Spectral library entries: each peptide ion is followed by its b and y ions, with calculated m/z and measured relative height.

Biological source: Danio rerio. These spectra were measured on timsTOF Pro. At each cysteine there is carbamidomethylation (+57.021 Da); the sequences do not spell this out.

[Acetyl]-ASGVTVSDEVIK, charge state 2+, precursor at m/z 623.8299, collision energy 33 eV
mz=201.087 int=8 "b2", mz=258.108 int=100 "b3",
mz=260.197 int=30 "y2", mz=357.177 int=48 "b4",
mz=359.265 int=21 "y3", mz=458.225 int=26 "b5",
mz=488.308 int=54 "y4", mz=557.293 int=12 "b6",
mz=603.335 int=21 "y5", mz=644.325 int=24 "b7",
mz=690.367 int=35 "y6", mz=789.435 int=47 "y7",
mz=890.483 int=48 "y8", mz=989.551 int=27 "y9",
mz=1046.573 int=27 "y10"

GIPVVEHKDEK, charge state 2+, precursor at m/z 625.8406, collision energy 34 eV
mz=268.166 int=83 "b3", mz=367.234 int=61 "b4",
mz=391.182 int=100 "y3", mz=519.277 int=94 "y4",
mz=656.336 int=95 "y5", mz=785.379 int=17 "y6",
mz=860.499 int=17 "b8", mz=884.447 int=19 "y7",
mz=983.516 int=52 "y8", mz=1080.568 int=34 "y9"

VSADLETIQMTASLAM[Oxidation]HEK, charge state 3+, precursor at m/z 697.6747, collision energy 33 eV
mz=258.145 int=24 "b3", mz=276.155 int=31 "y2",
mz=373.172 int=40 "b4", mz=413.214 int=71 "y3",
mz=416.205 int=54 "y7^2", mz=451.724 int=50 "y8^2",
mz=486.256 int=70 "b5", mz=502.247 int=20 "y9^2",
mz=560.250 int=58 "y4", mz=567.768 int=23 "y10^2",
mz=615.298 int=55 "b6", mz=631.287 int=44 "y5",
mz=631.797 int=85 "y11^2", mz=688.339 int=26 "y12^2",
mz=716.346 int=9 "b7", mz=738.863 int=47 "y13^2",
mz=744.371 int=45 "y6", mz=803.384 int=73 "y14^2",
mz=829.430 int=19 "b8", mz=831.403 int=56 "y7",
mz=859.926 int=55 "y15^2", mz=902.440 int=42 "y8",
mz=908.434 int=40 "b17^2", mz=917.440 int=100 "y16^2",
mz=952.958 int=35 "y17^2", mz=957.489 int=11 "b9",
mz=996.474 int=36 "y18^2", mz=1003.488 int=40 "y9",
mz=1088.529 int=38 "b10", mz=1134.528 int=55 "y10",
mz=1262.587 int=15 "y11", mz=1375.671 int=39 "y12"

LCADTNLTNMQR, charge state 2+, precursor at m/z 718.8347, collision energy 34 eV
mz=274.122 int=60 "b2", mz=303.178 int=53 "y2",
mz=345.159 int=30 "b3", mz=434.218 int=46 "y3",
mz=460.186 int=30 "b4", mz=548.261 int=47 "y4",
mz=561.234 int=45 "b5", mz=649.309 int=100 "y5",
mz=675.277 int=16 "b6", mz=762.393 int=52 "y6",
mz=788.361 int=37 "b7", mz=876.436 int=27 "y7",
mz=889.408 int=48 "b8", mz=977.483 int=8 "y8",
mz=1003.451 int=9 "b9", mz=1092.510 int=7 "y9",
mz=1163.547 int=41 "y10", mz=1323.578 int=7 "y11"

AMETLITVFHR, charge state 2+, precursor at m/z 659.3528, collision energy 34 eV
mz=203.085 int=24 "b2", mz=312.178 int=38 "y2",
mz=332.127 int=20 "b3", mz=433.175 int=37 "b4",
mz=459.246 int=56 "y3", mz=546.259 int=17 "b5",
mz=558.315 int=18 "y4", mz=659.343 int=14 "b6",
mz=659.362 int=100 "y5", mz=760.391 int=17 "b7",
mz=772.446 int=32 "y6", mz=885.531 int=10 "y7",
mz=986.578 int=34 "y8", mz=1115.621 int=14 "y9"

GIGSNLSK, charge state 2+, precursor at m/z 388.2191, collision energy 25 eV
mz=234.145 int=13 "y2", mz=315.166 int=23 "b4",
mz=347.229 int=30 "y3", mz=461.272 int=6 "y4",
mz=542.293 int=15 "b6", mz=548.304 int=40 "y5",
mz=605.325 int=100 "y6", mz=629.325 int=7 "b7",
mz=718.409 int=13 "y7"

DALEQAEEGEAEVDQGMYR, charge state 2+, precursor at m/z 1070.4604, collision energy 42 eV
mz=300.155 int=100 "b3", mz=338.182 int=64 "y2",
mz=429.198 int=20 "b4", mz=526.244 int=58 "y4",
mz=557.257 int=53 "b5", mz=628.294 int=41 "b6",
mz=654.303 int=51 "y5", mz=757.336 int=22 "b7",
mz=769.330 int=31 "y6", mz=868.398 int=15 "y7",
mz=886.379 int=32 "b8", mz=943.400 int=53 "b9",
mz=997.441 int=80 "y8", mz=1072.443 int=61 "b10",
mz=1197.521 int=53 "y10", mz=1254.542 int=81 "y11"

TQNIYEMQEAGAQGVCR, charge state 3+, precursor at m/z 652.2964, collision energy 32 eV
mz=230.114 int=8 "b2", mz=310.153 int=5 "y5^2",
mz=335.150 int=12 "y2", mz=344.156 int=31 "b3",
mz=345.671 int=3 "y6^2", mz=374.182 int=4 "y7^2",
mz=409.701 int=6 "y8^2", mz=434.218 int=7 "y3",
mz=457.241 int=37 "b4", mz=474.222 int=10 "y9^2",
mz=491.239 int=60 "y4", mz=538.251 int=3 "y10^2",
mz=603.771 int=1 "y11^2", mz=619.298 int=35 "y5",
mz=620.304 int=35 "b5", mz=668.293 int=1 "y12^2",
mz=690.335 int=26 "y6", mz=747.357 int=100 "y7",
mz=749.346 int=42 "b6", mz=749.824 int=3 "y13^2",
mz=806.366 int=2 "y14^2", mz=818.394 int=66 "y8",
mz=863.388 int=4 "y15^2", mz=880.387 int=11 "b7",
mz=947.436 int=34 "y9", mz=1008.445 int=3 "b8",
mz=1075.495 int=5 "y10", mz=1137.488 int=3 "b9",
mz=1206.535 int=1 "y11", mz=1208.525 int=3 "b10",
mz=1265.547 int=1 "b11", mz=1335.578 int=3 "y12",
mz=1336.584 int=2 "b12", mz=1498.641 int=3 "y13"

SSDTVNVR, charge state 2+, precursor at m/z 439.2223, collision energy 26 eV
mz=388.230 int=42 "y3", mz=391.146 int=27 "b4",
mz=487.299 int=80 "y4", mz=588.346 int=28 "y5",
mz=703.326 int=5 "b7", mz=703.373 int=100 "y6",
mz=790.405 int=26 "y7"

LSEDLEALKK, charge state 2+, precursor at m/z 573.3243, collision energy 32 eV
mz=201.123 int=19 "b2", mz=275.208 int=62 "y2",
mz=388.292 int=69 "y3", mz=445.193 int=53 "b4",
mz=459.329 int=71 "y4", mz=588.372 int=100 "y5",
mz=687.320 int=13 "b6", mz=701.456 int=37 "y6",
mz=758.357 int=19 "b7", mz=816.483 int=67 "y7",
mz=871.441 int=8 "b8", mz=945.525 int=72 "y8",
mz=1032.557 int=57 "y9"

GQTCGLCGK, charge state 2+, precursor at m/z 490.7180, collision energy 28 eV
mz=287.135 int=62 "b3", mz=364.165 int=78 "y3",
mz=477.249 int=88 "y4", mz=534.270 int=38 "y5",
mz=617.271 int=27 "b6", mz=694.301 int=97 "y6",
mz=795.349 int=100 "y7"

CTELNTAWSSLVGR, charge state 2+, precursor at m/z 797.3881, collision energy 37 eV
mz=262.086 int=59 "b2", mz=331.209 int=100 "y3",
mz=391.128 int=83 "b3", mz=504.212 int=93 "b4",
mz=531.325 int=15 "y5", mz=618.255 int=59 "b5",
mz=618.357 int=41 "y6", mz=719.303 int=49 "b6",
mz=790.340 int=15 "b7", mz=804.436 int=83 "y7",
mz=875.473 int=64 "y8", mz=976.419 int=76 "b8",
mz=976.521 int=34 "y9", mz=1090.564 int=49 "y10",
mz=1263.567 int=81 "b11"